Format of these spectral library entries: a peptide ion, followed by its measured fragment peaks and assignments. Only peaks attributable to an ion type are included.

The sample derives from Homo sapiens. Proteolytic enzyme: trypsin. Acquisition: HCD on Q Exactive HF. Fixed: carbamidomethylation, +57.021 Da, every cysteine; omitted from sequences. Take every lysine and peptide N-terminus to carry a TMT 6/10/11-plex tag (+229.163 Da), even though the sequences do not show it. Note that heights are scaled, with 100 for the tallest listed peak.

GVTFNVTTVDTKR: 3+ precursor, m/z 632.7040
(120.081 m/z, 28) = immonium F
(175.119 m/z, 45) = y1
(230.170 m/z, 100) = whole tag
(287.192 m/z, 13) = b1
(317.216 m/z, 24) = y3^2
(358.265 m/z, 14) = a2
(386.260 m/z, 23) = b2
(459.313 m/z, 9) = a3
(469.297 m/z, 8) = b3-H2O
(487.308 m/z, 36) = b3
(606.382 m/z, 8) = a4
(616.398 m/z, 10) = y3-NH3
(634.376 m/z, 34) = b4
(720.425 m/z, 11) = a5
(731.424 m/z, 9) = y4-NH3
(748.419 m/z, 55) = b5
(755.926 m/z, 7) = y11^2
(948.574 m/z, 10) = y6
(1049.615 m/z, 20) = y7
(1262.728 m/z, 7) = y9
Reliability: secure, 99%

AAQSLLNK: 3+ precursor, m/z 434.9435
(230.170 m/z, 81) = whole tag
(273.212 m/z, 12) = a1
(301.207 m/z, 39) = b1
(344.249 m/z, 12) = a2
(372.244 m/z, 69) = b2
(376.276 m/z, 44) = y1
(472.308 m/z, 21) = a3
(473.292 m/z, 19) = y2-NH3
(490.318 m/z, 100) = y2
(500.303 m/z, 94) = b3
(559.340 m/z, 30) = a4
(569.325 m/z, 64) = b4-H2O
(587.335 m/z, 99) = b4
(603.403 m/z, 41) = y3
(672.424 m/z, 14) = a5
(682.409 m/z, 7) = b5-H2O
(700.419 m/z, 15) = b5
Reliability: secure, 99%